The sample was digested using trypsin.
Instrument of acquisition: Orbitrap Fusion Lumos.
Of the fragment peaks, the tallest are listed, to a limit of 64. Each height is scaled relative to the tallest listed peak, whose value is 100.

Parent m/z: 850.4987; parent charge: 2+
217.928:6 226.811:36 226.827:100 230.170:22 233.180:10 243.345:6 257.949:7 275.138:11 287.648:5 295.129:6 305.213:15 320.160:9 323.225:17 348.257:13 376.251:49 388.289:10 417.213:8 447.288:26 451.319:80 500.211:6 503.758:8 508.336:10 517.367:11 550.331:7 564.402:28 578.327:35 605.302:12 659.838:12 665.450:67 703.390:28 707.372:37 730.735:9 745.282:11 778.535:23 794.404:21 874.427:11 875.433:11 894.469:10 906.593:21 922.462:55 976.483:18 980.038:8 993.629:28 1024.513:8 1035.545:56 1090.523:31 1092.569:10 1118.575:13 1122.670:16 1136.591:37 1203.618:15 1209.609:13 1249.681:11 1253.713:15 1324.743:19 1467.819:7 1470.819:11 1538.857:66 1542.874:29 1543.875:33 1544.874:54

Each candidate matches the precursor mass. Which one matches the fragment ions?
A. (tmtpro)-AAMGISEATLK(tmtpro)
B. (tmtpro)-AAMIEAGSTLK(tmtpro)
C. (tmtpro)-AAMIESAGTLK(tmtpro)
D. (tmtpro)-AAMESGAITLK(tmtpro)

Answer: D
Compare the matched b and y ions: 12 for A, 12 for B, 12 for C and 18 for D.

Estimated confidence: 0.99
Peak annotations: {"451.319": "y1", "665.450": "y3", "1035.545": "b8", "922.462": "b7", "376.251": "b1", "707.372": "b4", "1136.591": "b9", "578.327": "b3", "993.629": "y7", "564.402": "y2", "447.288": "b2", "778.535": "y4", "794.404": "b5", "906.593": "y6", "1324.743": "y10", "1122.670": "y8", "1253.713": "y9", "305.213": "tag ion", "1118.575": "b9-H2O", "348.257": "a1", "1249.681": "b10", "894.469": "a7", "550.331": "a3"}